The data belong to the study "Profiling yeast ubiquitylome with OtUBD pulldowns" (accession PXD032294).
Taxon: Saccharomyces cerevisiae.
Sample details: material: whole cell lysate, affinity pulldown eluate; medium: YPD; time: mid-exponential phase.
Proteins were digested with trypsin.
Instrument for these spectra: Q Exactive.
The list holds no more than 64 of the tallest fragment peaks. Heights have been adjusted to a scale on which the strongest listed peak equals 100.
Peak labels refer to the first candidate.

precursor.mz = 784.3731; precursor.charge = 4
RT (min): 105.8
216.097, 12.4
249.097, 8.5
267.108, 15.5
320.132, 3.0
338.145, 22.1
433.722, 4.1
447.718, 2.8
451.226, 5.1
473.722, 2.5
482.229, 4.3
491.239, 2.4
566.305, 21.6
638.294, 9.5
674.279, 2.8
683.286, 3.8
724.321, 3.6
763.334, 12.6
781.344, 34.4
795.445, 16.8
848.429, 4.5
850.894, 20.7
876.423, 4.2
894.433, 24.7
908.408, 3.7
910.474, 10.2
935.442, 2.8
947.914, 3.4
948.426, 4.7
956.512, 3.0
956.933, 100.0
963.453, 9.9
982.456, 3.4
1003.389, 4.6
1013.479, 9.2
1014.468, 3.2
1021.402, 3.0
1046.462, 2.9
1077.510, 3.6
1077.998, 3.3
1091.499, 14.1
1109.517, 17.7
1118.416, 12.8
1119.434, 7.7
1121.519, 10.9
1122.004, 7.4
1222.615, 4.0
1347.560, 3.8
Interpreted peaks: 566.305 -> y4, 795.445 -> y6 +TK, 910.474 -> y7 +D, 850.894 -> y14^2+, 908.408 -> y15^2+ +D, 956.933 -> y16^2+ +P, 638.294 -> y16^3+, 1013.479 -> y17^2+ +L, 1077.510 -> y18^2+ +Q, 876.423 -> y23^3+, 267.108 -> b2 +EH, 338.145 -> b3 +A, 451.226 -> b4 +I, 724.321 -> b7 +GTD, 781.344 -> b8 +G, 894.433 -> b9 +L, 447.718 -> b9^2+, 491.239 -> b10^2+ +S, 1109.517 -> b11 +Q, 1222.615 -> b12 +L, 947.914 -> y16-18^2+, 948.426 -> y16-17^2+, 249.097 -> b2-18, 320.132 -> b3-18, 763.334 -> b8-18, 963.453 -> b10-18, 482.229 -> b10-18^2+, 1091.499 -> b11-18, 1046.462 -> b20-18^2+, 216.097 -> int. SQ
Hits:
1. EHAIGTDGLSQLPDSSTERDDDTKPFFR, probability 0.99
Modifications: none; Elemental formula: C133H204N38O50; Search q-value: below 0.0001; Taxon: Saccharomyces cerevisiae; Stretches of unproven order: E1-H2, T6-D7, S15-D21, T23-K24, P25-R28